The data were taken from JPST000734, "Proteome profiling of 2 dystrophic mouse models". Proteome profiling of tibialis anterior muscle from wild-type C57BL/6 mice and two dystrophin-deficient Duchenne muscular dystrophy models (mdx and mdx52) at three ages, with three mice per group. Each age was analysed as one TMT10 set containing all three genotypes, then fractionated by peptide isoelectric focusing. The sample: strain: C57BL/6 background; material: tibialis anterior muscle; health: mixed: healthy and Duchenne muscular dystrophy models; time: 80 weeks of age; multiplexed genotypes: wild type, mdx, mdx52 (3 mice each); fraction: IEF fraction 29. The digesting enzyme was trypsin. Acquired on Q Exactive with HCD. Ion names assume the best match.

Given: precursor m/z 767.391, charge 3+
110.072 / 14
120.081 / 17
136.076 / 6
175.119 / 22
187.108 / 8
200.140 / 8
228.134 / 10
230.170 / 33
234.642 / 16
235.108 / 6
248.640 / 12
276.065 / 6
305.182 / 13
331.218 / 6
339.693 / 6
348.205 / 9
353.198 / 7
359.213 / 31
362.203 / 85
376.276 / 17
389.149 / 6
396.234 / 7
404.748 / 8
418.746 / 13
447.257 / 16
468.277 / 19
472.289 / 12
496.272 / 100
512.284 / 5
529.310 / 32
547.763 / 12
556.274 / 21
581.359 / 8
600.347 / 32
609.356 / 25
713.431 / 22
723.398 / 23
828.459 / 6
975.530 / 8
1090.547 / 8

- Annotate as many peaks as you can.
  y1 +R (175.12); y4 +PSI (472.29); y5 +G (529.31); y6 +A (600.35); y7 +I (713.43); y8 +D (828.46); y9 +F (975.53); y10 +D (1090.55); b1 +[+229.1629]-E (359.21); b2 +H (496.27); b2^2 (248.64); b3 +I (609.36); b3^2 (305.18); b4 +N (723.40); b4^2 (362.20); b5^2 +L (418.75); b6^2 +G (447.26); b8^2 +CD (556.27); y4-NH3^2 (228.13); y5-NH3 (512.28); b4-H2O^2 (353.20); b8-NH3^2 (547.76); a1 (331.22); a2 (468.28); a3 (581.36); int GCD (276.07); int LGCD (389.15); immonium H (110.07); immonium F (120.08); cleaved tag (230.17)

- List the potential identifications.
  * [+229.1629]-EHINLGCDVDFDIAGPSIR 0.99

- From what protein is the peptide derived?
  Non-selective voltage-gated ion channel VDAC1 (Vdac1, Q60932), residues 134 to 152.